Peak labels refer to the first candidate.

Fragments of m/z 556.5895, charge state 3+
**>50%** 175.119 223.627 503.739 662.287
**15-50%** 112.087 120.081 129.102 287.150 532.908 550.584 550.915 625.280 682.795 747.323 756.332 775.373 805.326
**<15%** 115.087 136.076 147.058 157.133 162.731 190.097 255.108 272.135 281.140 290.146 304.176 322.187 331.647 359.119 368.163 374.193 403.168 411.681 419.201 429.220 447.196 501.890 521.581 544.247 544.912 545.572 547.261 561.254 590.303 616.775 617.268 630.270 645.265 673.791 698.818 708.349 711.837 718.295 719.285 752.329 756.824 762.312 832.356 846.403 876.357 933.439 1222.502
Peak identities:
112.087: immonium R-NH3
120.081: immonium F
175.119: y1+
223.627: y3++
272.135: y2-H2O+
281.140: y4++
287.150: b2-NH3+
290.146: y2+
304.176: b2+
331.647: b5++
359.119: int(DQD)
368.163: y5++
403.168: y6-NH3++
411.681: y6++
419.201: b3+
429.220: y3-NH3+
447.196: y7++
503.739: y8++
544.247: y4-NH3+
547.261: b4+
550.584: p-H2O+++
550.915: p-NH3+++
561.254: y9++
625.280: y10++
645.265: b5-NH3+
662.287: b5+
673.791: y11-H2O++
682.795: y11++
718.295: y5-NH3+
747.323: b12++
752.329: y12-NH3++
775.373: b6+
805.326: y6-NH3+
846.403: b7+
876.357: y7-NH3+
933.439: b8+
1222.502: b10+
Shortlist:
1) FRDQDLASC[+71.0371]DRDR	90%
Elemental formula: C66H106N24O25S; Error: -0.9 ppm; Share of listed intensity explained: 77%; Bond coverage: 11 of 12; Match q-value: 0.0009; Organism: Homo sapiens

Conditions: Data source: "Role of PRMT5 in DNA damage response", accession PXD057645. Organism(s): Homo sapiens. The study examines PRMT5, a symmetric arginine dimethyltransferase, and its interacting nuclear and mitochondrial proteins in human cells, and evaluates arginine methylation of these partners. The proteins were cleaved with trypsin. Instrument: Orbitrap Exploris 240, HCD.